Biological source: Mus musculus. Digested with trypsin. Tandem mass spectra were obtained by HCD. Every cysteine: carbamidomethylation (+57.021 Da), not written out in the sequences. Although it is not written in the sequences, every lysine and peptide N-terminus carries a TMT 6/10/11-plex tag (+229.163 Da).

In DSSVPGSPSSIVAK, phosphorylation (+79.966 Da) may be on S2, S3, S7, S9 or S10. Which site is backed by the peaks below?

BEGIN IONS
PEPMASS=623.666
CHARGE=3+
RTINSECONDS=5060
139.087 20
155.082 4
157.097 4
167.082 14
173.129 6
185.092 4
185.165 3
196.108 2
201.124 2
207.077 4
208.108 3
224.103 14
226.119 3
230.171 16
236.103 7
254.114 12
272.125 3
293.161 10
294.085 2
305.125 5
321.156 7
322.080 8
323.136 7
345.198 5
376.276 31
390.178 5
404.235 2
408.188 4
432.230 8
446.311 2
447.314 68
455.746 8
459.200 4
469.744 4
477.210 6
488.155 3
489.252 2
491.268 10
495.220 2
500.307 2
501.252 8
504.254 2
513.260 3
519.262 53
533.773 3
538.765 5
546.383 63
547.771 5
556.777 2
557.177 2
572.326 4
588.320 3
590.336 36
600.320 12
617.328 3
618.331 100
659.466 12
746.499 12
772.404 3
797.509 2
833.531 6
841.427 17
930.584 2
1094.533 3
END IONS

The modified residue is S7: DSSVPGS[Phospho]PSSIVAK. On the basis of y6 at 833.531 and y7 at 930.584, the site that fits is S7, not S9. The ions y5 at 746.499, y6 at 833.531 and y7 at 930.584 fit S7 and not S10. Agreement with b3 at 519.262, b4 at 618.331 and b6 at 772.404 is found for S7 but not for S3.

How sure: 0.99
Peak annotations:
- 376.276: y1
- 447.314: y2
- 546.383: y3
- 659.466: y4
- 746.499: y5
- 833.531: y6
- 930.584: y7
- 345.198: b1
- 432.230: b2
- 519.262: b3
- 618.331: b4
- 772.404: b6
- 500.307: y8-H3PO4²⁺
- 617.328: y10-H2O²⁺
- 501.252: b3-H2O
- 600.320: b4-H2O
- 841.427: b7-H3PO4
- 404.235: a2
- 491.268: a3
- 590.336: a4
- 155.082: int PG
- 157.097: int PS-CO
- 167.082: int PS-H2O
- 173.129: int SI-CO
- 185.092: int PS
- 201.124: int SI
- 254.114: int PSS-H2O
- 272.125: int PSS
- 322.080: int PGS[Phospho]
- 230.171: intact tag